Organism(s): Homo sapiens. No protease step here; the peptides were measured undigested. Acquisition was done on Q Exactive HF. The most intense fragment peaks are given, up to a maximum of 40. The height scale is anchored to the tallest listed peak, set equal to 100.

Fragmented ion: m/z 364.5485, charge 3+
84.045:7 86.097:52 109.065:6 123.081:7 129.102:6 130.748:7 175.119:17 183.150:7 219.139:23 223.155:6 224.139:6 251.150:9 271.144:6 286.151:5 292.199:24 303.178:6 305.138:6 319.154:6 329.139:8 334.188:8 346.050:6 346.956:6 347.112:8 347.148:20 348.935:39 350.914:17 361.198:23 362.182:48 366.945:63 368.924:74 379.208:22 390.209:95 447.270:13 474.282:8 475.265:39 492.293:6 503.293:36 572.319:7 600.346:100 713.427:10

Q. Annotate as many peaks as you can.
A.
y5 600.35
y3 390.21
L/I immonium 86.10
b3-NH3 362.18
b4-NH3 475.27
y4 503.29
b3-H2O 361.20
b3 379.21
y1 175.12
y6 713.43
LH internal 251.15
b4-H2O 474.28
Q-NH3 immonium 84.05
b5-NH3 572.32
b2-H2O 224.14
b4 492.29
LH-CO internal 223.16
y2 303.18
y2-NH3 286.15

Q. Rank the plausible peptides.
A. QLHLPLSQR 0.99

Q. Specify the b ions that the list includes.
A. b3 and b4.

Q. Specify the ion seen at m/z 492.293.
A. The signal at m/z 492.293 corresponds to b4, namely the first 4 residues (QLHL), charge 1+.

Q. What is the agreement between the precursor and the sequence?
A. -1.0 ppm, based on a calculated m/z of 364.5489.

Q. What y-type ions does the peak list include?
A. y1, y2, y3, y4, y5 and y6.